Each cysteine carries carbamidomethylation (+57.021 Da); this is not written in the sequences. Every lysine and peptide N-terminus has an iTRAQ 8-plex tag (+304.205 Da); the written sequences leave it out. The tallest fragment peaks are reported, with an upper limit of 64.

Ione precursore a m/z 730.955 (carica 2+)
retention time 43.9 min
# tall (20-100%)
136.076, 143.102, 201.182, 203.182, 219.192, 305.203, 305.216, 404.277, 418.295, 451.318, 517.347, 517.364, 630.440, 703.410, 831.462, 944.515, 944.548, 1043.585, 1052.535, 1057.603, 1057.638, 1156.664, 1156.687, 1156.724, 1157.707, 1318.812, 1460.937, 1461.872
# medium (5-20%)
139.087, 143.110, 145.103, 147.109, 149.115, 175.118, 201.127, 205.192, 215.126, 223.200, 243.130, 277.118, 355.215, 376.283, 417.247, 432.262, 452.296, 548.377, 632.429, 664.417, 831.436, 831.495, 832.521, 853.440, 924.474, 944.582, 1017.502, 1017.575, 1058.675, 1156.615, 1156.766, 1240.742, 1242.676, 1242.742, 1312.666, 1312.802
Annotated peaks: y1 (175.118), y4 (432.262), y7 (703.410), y8 (831.462), y9 (944.548), y10 (1057.638), b1 (404.277), b2 (517.364), b3 (630.440), a1 (376.283)
Possible identities: {"VLLQSALSLGR": "high, 99%"}
Mods: only the fixed ones
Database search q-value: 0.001
Protein match: RUN and FYVE domain containing 1 (RUFY1, A0ABI7ZLQ9)
Taxon: Felis catus
Measured neutral mass: 1459.895 Da
Stretches of unproven order: S5-L7, S8-G10

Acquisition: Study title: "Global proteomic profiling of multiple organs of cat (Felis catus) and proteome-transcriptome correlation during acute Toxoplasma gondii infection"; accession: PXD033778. The biological material was derived from Felis catus. The proteins underwent trypsin digestion. What were the spectra measured on? TripleTOF 5600.